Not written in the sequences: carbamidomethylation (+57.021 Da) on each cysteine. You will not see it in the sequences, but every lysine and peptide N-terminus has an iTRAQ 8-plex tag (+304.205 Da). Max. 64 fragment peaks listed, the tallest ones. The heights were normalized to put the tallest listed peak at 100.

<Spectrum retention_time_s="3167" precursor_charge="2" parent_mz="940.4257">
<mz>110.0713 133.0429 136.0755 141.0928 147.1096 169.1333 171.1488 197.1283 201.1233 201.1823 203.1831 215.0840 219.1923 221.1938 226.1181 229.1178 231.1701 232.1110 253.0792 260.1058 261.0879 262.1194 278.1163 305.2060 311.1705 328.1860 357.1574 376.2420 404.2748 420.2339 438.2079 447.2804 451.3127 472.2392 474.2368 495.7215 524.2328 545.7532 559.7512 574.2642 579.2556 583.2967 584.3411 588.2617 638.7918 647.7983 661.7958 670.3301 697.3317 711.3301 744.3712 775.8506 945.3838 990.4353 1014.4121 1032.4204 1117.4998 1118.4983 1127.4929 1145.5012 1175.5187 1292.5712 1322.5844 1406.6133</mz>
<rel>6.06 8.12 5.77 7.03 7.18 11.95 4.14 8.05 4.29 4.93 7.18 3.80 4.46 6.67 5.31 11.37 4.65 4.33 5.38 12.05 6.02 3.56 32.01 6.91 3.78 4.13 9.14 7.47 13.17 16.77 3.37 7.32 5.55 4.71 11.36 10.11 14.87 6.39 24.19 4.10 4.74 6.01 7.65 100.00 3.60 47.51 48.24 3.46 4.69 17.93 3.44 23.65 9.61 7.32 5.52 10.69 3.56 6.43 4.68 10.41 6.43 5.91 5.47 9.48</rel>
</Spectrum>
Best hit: DYSCDSLFNPVCV
Est. probability: 99%
Molecular formula: C74[13C]7H122N19[15N]O27S2
Monoisotopic mass: 1878.8435 Da
Mass error: -3.5 ppm
Share of listed intensity explained: 23%
Protein's organism: Penaeus vannamei
Observed mass: 1878.837 Da
Specificity: one end was not made by the enzyme
Identified fragments:
- 133.0429: imm. C(cam)
- 136.0755: imm. Y
- 260.1058: y2-H2O
- 278.1163: y2
- 420.2339: b1
- 474.2368: y4
- 583.2967: b2
- 670.3301: b3
- 945.3838: b5
- 1014.4121: b6-H2O
- 1032.4204: b6
- 1117.4998: a7
- 1127.4929: b7-H2O
- 1145.5012: b7
- 1292.5712: b8
- 1406.6133: b9

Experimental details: In terms of species, the sample is from Penaeus vannamei. Experimental condition: material: hepatopancreas; treatment: white spot syndrome virus infection; time: 12 h post infection. The digestion used trypsin. Spectrometer: Q Exactive HF.